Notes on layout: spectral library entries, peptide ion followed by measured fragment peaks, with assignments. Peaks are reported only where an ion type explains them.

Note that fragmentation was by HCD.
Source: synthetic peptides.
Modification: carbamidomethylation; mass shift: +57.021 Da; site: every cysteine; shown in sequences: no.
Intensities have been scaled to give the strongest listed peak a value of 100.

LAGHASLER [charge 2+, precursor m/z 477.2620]
110.071	4	immonium H
157.134	13	a2+
167.093	4	internal-GH-CO
175.119	11	y1+
185.128	12	b2+
195.088	8	internal-GH
209.102	1	internal-HA
242.150	3	b3+
266.125	6	internal-AGH
304.161	2	y2+
337.162	2	internal-AGHA
347.684	1	y6-H2O++
351.214	16	a4+
356.691	48	y6++
376.197	3	y7-H2O++
379.209	15	b4+
385.201	100	y7++
411.714	3	y8-H2O++
417.247	4	y3+
420.720	79	y8++
422.250	5	a5+
450.246	11	b5+
468.257	18	parent-H2O++
504.278	31	y4+
537.276	2	b6+
575.315	65	y5+
650.361	2	b7+
712.376	8	y6+
769.395	36	y7+
779.402	5	b8+
840.431	9	y8+
Assignment confidence: confident

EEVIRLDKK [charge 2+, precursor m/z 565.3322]
129.102	46	y1-H2O+
130.086	20	y1-NH3+
147.113	40	y1+
231.098	15	a2+
241.082	7	b2-H2O+
244.130	2	internal-DK
257.197	11	y2-H2O+
258.179	5	y2-NH3+
259.092	20	b2+
275.208	65	y2+
340.150	4	b3-H2O+
358.161	7	b3+
385.218	2	internal-RLD
390.236	3	y3+
427.284	2	y7-H2O++
436.291	10	y7++
491.806	3	y8-H2O++
492.280	5	b8++
498.305	2	internal-EVIR
500.811	7	y8++
503.318	2	y4+
513.316	5	internal-RLDK
556.328	84	parent-H2O++
609.330	3	b5-H2O+
641.412	2	y5-H2O+
642.394	2	y5-NH3+
659.420	7	y5+
722.420	2	b6-H2O+
740.430	3	b6+
754.494	3	y6-H2O+
755.485	2	y6-NH3+
772.504	14	y6+
837.447	28	b7-H2O+
853.555	2	y7-H2O+
855.457	100	b7+
871.574	16	y7+
983.553	42	b8+
1000.607	4	y8+
Assignment confidence: confident